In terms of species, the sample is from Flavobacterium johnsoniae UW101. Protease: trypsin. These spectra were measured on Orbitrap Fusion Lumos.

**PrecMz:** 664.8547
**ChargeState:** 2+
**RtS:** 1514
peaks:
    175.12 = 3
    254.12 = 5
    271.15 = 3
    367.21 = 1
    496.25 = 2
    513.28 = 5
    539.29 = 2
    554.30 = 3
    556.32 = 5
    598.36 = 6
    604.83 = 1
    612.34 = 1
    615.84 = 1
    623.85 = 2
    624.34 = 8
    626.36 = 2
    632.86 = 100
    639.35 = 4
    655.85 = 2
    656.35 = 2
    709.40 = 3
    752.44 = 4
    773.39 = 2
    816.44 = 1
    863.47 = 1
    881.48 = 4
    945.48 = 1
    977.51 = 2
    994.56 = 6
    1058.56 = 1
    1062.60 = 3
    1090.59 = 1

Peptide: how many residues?
12 residues long.

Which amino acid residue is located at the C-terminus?
Arginine [R].

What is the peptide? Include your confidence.
NRIEIM(+15.99)PGGGLR, probability 99%

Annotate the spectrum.
632.86 p-CH4SO 2+; 598.36 a5; 994.56 y10-CH4SO; 556.32 y6; 254.12 b2-NH3; 513.28 b4; 881.48 y9-CH4SO; 639.35 y7-CH4SO; 752.44 y8-CH4SO; 175.12 y1; 709.40 b6-CH4SO; 271.15 b2; 977.51 b10-CH4SO; 656.35 p-NH3 2+; 626.36 b5; 773.39 b6; 496.25 b4-NH3; 539.29 y6-NH3; 655.85 p-H2O 2+; 367.21 b3-NH3; 1090.59 b11-CH4SO; 1058.56 y10; 863.47 b8-CH4SO; 816.44 y8; 945.48 y9